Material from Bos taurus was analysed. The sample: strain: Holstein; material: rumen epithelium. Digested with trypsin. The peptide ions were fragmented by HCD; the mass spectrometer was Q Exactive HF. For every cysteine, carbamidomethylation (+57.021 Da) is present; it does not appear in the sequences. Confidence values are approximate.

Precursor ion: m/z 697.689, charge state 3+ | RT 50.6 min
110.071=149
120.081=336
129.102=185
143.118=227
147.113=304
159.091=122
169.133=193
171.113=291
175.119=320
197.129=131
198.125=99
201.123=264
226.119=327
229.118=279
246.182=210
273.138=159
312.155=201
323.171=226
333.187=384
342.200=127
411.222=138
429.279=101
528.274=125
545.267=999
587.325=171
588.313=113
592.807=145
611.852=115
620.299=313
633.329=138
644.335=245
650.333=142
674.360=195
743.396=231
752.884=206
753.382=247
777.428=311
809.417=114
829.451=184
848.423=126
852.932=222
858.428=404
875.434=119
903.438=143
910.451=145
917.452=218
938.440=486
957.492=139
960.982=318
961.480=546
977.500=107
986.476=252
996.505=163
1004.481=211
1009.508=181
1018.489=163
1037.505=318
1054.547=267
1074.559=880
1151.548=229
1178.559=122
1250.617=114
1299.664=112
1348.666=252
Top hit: VASESISLEVPVDVVPDSAR and a sodium ion in place of a proton (+21.982 Da), position not fixed by the fragments
Match probability: 90%
Competing matches: none
Organism: Bos taurus
Marked peaks:
175.119  y1
333.187  y3
545.267  y5
273.138  y5++
644.335  y6
743.396  y7
858.428  y8
957.492  y9
1054.547  y10
752.884  y14++
809.417  y15++
852.932  y16++
917.452  y17++
960.982  y18++
996.505  y19++
171.113  b2
938.440  b9
1037.505  b10
1348.666  b13
143.118  a2
910.451  a9
1009.508  a10
312.155  int. PVD
411.222  int. VPVD
753.382  y14++ M+1
961.480  y18++ M+1